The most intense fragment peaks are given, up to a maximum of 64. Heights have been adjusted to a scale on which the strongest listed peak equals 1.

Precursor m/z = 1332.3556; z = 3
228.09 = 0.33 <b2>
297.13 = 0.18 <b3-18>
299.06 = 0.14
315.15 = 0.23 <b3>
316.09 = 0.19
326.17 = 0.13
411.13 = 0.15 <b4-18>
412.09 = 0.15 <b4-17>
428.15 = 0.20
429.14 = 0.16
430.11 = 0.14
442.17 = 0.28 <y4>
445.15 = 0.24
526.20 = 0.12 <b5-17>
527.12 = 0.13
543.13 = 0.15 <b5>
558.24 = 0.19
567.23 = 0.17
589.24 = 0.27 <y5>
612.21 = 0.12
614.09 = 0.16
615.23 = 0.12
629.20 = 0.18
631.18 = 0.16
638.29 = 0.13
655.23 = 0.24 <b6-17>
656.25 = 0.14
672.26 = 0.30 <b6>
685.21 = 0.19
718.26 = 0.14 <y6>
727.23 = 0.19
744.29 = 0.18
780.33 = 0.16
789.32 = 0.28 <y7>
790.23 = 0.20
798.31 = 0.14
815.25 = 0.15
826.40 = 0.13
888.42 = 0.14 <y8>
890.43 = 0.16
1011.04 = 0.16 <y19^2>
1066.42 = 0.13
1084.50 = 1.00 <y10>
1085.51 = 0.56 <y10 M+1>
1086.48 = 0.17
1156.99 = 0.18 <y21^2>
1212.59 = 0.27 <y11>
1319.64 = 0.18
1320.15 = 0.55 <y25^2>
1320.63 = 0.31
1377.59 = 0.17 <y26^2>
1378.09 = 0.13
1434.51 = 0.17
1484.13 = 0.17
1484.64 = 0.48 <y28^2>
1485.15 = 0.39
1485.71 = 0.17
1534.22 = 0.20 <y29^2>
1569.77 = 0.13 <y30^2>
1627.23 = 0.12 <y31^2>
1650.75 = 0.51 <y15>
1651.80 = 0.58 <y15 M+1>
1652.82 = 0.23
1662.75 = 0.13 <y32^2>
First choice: [Carbamyl]-AISNNEADAVTLDGGLVYEAGLKPNNLKPVVAEFHGTK (prob. 0.65)

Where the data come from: Digestion enzyme: trypsin. These are HCD spectra. Low-resolution MS/MS; allow 0.5 m/z on fragment masses.